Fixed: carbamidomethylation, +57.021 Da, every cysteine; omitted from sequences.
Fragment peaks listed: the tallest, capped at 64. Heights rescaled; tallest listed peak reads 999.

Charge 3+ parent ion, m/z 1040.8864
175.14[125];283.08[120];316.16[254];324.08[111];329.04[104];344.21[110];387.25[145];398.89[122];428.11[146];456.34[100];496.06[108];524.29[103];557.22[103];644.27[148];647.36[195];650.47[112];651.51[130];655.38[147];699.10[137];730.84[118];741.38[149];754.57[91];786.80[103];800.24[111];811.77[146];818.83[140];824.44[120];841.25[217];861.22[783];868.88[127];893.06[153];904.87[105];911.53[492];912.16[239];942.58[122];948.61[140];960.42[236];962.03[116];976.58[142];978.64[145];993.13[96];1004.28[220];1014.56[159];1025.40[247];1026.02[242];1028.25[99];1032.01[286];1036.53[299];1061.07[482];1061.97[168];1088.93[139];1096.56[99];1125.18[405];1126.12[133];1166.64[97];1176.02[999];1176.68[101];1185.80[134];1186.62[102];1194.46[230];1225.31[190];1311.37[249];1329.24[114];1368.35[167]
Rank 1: MALANGNVTQAEVTPPLLDTGDRVPVTAAAK, fairly confident, 90%
PTMs: none
Theoretical neutral mass: 3119.6285 Da
Bonds covered: 10 of 30
Precursor neutral mass: 3119.637 Da
Order not fixed by the main ion series: M1-L3, N5-N7, E12-V13, P15-D19, T20-K31
Assignments: {"1176.02": "y23++", "861.22": "y17++", "911.53": "y18++", "1061.07": "y21++", "1125.18": "y22++", "316.16": "b3", "1026.02": "y20++", "1225.31": "y24++", "644.27": "a7", "655.38": "b7-NH3", "387.25": "b4", "1185.80": "y12", "175.14": "a2", "1186.62": "y12 isotope"}

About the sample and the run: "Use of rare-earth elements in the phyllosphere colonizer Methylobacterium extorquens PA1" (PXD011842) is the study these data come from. The sample originates from Methylorubrum extorquens PA1. Proteolysis was carried out with trypsin. The instrument in this experiment was Orbitrap Fusion; ions were fragmented by HCD. MS2 resolution: low (0.5 m/z tolerance).